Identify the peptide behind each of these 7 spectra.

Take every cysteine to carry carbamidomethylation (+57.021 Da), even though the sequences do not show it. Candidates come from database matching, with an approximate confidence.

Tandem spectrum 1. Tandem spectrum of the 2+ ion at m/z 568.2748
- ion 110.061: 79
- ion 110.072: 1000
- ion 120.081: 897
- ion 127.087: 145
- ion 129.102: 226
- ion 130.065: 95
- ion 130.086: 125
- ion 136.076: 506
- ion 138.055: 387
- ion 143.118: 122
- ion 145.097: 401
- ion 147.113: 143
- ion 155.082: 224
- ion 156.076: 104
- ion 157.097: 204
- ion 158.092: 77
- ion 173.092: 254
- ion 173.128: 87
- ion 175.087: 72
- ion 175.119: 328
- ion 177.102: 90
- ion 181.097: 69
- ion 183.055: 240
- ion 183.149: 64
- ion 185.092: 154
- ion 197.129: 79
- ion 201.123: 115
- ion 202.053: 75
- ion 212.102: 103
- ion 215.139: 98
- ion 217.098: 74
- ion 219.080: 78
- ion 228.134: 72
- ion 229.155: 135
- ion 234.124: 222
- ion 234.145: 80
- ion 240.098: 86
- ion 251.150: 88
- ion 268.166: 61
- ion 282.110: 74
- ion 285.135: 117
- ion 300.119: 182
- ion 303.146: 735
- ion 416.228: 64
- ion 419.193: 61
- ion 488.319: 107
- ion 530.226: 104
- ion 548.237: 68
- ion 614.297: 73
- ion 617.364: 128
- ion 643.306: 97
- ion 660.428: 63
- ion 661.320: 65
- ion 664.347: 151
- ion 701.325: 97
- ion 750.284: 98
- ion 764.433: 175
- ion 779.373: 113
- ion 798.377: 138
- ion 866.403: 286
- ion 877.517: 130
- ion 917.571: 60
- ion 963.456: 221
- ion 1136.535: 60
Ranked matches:
- ATPSDFTLHF, probability 99%
Fragment ions:
ion	m/z
imm(H)	110.07
imm(F)	120.08
a2	145.10
b2-H2O	155.08
b2	173.09
internal-PSD-H2O	282.11
y2-H2O	285.14
internal-PSD	300.12
y2	303.15
y3	416.23
internal-PSDFT	548.24
internal-PSDFTL	661.32
y5	664.35
y6	779.37
y7	866.40
y8	963.46

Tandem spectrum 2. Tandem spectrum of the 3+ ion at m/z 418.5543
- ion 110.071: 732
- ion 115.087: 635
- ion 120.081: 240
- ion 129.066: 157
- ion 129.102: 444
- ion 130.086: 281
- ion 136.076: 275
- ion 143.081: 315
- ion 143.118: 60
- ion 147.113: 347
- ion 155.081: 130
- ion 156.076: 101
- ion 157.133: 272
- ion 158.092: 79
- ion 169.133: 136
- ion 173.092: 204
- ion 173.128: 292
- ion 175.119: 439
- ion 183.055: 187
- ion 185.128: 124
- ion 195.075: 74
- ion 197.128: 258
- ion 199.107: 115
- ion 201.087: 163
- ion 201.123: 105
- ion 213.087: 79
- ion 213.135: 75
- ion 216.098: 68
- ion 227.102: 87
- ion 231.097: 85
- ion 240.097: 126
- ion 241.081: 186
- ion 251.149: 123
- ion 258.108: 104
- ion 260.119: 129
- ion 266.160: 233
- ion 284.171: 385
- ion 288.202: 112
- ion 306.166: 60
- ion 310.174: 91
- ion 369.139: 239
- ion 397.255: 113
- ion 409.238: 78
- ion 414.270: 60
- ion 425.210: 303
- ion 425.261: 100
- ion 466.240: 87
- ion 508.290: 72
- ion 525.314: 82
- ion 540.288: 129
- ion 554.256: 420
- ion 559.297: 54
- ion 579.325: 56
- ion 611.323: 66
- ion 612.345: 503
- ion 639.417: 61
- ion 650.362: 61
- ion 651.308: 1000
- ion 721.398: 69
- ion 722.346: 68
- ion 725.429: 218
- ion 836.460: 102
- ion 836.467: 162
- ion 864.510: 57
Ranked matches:
- AAEEQLSQIHK, probability 99%
Fragment ions:
ion	m/z
imm(H)	110.07
a2	115.09
y1-H2O	129.10
y1-NH3	130.09
b2	143.08
y1	147.11
y2-H2O	266.16
y2	284.17
y3	397.26
internal-SQIH	466.24
y4-NH3	508.29
y4	525.31
y5	612.35
y6	725.43
y7-NH3	836.46

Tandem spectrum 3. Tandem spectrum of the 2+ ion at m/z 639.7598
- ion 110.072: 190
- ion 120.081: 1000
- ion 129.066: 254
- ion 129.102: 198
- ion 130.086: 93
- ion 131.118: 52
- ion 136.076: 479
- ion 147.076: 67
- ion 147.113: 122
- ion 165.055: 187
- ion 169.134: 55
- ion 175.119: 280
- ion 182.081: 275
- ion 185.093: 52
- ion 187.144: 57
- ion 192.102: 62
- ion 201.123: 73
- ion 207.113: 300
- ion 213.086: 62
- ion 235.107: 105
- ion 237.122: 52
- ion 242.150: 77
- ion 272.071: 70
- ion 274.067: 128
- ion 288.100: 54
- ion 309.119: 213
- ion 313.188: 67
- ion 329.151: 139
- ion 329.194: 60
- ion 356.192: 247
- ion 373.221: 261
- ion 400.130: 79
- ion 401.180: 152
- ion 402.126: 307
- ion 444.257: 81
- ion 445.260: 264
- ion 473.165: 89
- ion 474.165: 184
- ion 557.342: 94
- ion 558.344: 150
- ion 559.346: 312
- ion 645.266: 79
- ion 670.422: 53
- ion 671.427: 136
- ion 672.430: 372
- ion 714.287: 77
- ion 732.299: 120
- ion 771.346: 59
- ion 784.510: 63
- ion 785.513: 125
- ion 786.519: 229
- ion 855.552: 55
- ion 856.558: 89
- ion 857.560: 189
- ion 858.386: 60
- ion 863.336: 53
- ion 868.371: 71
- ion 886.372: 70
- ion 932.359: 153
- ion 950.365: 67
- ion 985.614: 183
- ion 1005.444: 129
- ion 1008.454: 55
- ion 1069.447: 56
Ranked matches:
- ERDPM[+15.9949]SMSFY, probability 85%
Fragment ions:
ion	m/z
imm(F)	120.08
imm(Y)	136.08
y1	182.08
y2	329.15
b3	401.18
b5	645.27
b6-H2O	714.29
b6	732.30
b7	863.34
b8-CH4SO	886.37
b8-H2O	932.36
b8	950.37

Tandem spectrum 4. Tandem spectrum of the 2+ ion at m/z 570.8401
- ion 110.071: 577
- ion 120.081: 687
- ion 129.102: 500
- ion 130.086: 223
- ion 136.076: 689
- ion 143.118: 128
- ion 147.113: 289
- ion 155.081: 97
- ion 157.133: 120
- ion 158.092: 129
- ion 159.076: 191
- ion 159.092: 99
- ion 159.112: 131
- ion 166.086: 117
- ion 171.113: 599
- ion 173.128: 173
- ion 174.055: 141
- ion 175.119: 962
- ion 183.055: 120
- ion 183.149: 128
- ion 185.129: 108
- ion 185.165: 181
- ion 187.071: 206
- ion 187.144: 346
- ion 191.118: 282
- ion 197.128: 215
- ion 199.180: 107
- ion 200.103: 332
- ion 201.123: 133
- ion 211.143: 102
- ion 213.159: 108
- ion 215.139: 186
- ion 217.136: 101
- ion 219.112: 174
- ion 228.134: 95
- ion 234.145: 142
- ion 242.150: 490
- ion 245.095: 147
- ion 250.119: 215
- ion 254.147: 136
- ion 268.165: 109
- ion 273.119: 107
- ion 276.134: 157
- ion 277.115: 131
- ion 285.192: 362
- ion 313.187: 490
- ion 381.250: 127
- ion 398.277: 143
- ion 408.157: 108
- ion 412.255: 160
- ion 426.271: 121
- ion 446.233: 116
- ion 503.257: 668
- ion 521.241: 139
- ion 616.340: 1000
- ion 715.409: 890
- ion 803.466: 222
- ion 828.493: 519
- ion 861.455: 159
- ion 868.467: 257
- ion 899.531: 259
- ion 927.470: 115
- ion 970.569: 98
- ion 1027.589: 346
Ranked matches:
- IGAALVLGGVDR, probability 99%
Fragment ions:
ion	m/z
a2	143.12
internal-AL-CO	157.13
y1-NH3	158.09
b2	171.11
y1	175.12
internal-AL	185.13
internal-LV-CO	185.17
internal-GAA	200.10
internal-LV	213.16
internal-LGG	228.13
b3	242.15
y2-NH3	273.12
a4	285.19
b4	313.19
a5	398.28
b5	426.27
y4	446.23
y5	503.26
y6	616.34
y7	715.41
y8	828.49
y9	899.53
y10	970.57
y11	1027.59

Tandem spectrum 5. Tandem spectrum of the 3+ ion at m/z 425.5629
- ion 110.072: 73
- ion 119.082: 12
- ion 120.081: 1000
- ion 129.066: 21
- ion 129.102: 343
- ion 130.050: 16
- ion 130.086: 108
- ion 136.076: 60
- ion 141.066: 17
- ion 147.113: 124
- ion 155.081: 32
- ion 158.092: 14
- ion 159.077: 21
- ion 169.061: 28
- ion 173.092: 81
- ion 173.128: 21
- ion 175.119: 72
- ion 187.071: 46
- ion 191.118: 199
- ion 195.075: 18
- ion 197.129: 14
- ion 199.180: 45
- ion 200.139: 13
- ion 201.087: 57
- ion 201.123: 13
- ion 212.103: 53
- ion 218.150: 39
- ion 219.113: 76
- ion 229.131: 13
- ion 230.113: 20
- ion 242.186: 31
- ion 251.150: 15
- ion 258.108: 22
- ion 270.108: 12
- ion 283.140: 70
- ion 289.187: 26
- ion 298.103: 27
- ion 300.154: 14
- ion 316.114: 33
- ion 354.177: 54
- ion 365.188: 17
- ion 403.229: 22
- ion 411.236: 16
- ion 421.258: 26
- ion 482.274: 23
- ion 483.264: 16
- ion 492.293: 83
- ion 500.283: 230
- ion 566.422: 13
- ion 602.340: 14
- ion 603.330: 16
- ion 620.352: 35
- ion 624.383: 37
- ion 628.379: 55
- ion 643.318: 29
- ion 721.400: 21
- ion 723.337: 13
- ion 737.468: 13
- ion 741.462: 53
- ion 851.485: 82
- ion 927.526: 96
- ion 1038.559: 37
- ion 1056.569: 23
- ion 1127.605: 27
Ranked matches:
- FAEGELKPNAAK, probability 99%
Fragment ions:
ion	m/z
imm(F)	120.08
y1-H2O	129.10
y1-NH3	130.09
y1	147.11
internal-EG-CO	159.08
internal-EG-H2O	169.06
internal-AE-CO	173.09
internal-EG	187.07
a2	191.12
y2-H2O	200.14
internal-AE	201.09
y2-NH3	201.12
internal-PN	212.10
y2	218.15
b2	219.11
internal-LK	242.19
internal-AEG	258.11
internal-PNA	283.14
y3	289.19
internal-EGE-H2O	298.10
internal-GEL	300.15
internal-EGE	316.11
internal-PNAA	354.18
y4	403.23
internal-KPNA	411.24
y5	500.28
y6	628.38
y7	741.46
y9	927.53
y10-H2O	1038.56
y10	1056.57
y11	1127.61

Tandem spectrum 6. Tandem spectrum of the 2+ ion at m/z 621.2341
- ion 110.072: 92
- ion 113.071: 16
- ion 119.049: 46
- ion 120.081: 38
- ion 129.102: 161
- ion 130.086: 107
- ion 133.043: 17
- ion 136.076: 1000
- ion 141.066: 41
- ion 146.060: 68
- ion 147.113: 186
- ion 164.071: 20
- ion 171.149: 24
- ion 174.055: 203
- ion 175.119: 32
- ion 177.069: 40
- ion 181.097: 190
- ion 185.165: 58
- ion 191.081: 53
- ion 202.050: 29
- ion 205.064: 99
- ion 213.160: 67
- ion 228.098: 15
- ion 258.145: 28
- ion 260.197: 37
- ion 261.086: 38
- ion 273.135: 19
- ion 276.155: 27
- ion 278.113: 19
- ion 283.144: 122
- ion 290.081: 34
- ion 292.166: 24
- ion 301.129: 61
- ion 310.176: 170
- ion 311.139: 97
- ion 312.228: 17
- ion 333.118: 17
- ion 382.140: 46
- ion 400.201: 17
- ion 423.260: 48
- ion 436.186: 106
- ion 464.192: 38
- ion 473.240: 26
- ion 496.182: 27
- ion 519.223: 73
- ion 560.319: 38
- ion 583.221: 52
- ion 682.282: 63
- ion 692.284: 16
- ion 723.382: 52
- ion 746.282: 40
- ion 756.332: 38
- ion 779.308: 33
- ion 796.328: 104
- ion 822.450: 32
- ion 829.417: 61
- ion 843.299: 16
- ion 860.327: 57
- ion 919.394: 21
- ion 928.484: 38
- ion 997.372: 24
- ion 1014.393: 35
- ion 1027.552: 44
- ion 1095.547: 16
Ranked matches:
- YW[+31.9898]NYM[+15.9949]CEK, probability 90%
Fragment ions:
ion	m/z
y1-H2O	129.10
y1-NH3	130.09
imm(C(cam))	133.04
imm(Y)	136.08
y1	147.11
y2-H2O	258.15
y2	276.16
b2	382.14
y3	436.19
b3	496.18
y4-CH4SO	519.22
y4	583.22
y5-CH4SO	682.28
y5	746.28
y6-CH4SO	796.33
y6-NH3	843.30
y6	860.33
y7-CH4SO	1014.39

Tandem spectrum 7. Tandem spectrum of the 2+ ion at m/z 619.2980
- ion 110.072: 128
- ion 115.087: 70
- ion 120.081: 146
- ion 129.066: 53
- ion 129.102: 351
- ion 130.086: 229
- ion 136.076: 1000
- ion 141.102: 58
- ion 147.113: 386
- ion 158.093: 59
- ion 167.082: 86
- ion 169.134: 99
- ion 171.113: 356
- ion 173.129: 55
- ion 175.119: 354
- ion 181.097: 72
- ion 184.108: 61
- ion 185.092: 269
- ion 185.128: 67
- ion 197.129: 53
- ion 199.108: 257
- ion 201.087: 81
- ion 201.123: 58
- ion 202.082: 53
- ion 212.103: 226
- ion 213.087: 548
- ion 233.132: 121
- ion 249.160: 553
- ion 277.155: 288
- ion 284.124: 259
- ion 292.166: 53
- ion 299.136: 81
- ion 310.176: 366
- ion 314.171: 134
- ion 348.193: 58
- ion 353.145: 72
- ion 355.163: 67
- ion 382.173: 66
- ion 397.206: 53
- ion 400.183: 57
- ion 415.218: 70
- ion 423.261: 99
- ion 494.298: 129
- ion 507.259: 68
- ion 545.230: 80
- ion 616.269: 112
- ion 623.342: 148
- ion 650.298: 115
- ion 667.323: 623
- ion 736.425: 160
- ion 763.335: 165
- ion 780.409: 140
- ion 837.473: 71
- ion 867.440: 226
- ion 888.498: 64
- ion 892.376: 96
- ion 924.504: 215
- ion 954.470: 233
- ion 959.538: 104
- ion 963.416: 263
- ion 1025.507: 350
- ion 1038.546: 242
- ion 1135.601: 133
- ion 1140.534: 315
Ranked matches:
- PDASSLPTMYR, probability 99%
Fragment ions:
ion	m/z
imm(Y)	136.08
y1-NH3	158.09
y1	175.12
a2	185.09
b2	213.09
b3	284.12
b4-H2O	353.15
y5-NH3	650.30
y5	667.32
y6	780.41
y7	867.44
y8	954.47
y9	1025.51
y10	1140.53

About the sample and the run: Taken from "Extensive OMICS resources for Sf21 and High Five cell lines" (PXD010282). The study's record names Spodoptera frugiperda and Trichoplusia ni. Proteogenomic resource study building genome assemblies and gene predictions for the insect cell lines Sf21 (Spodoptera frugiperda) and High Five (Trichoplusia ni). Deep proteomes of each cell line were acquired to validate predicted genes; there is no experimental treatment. Proteins were cut into peptides with trypsin. Fragment m/z values are singly charged equivalents where a charge could be assigned, and as recorded otherwise.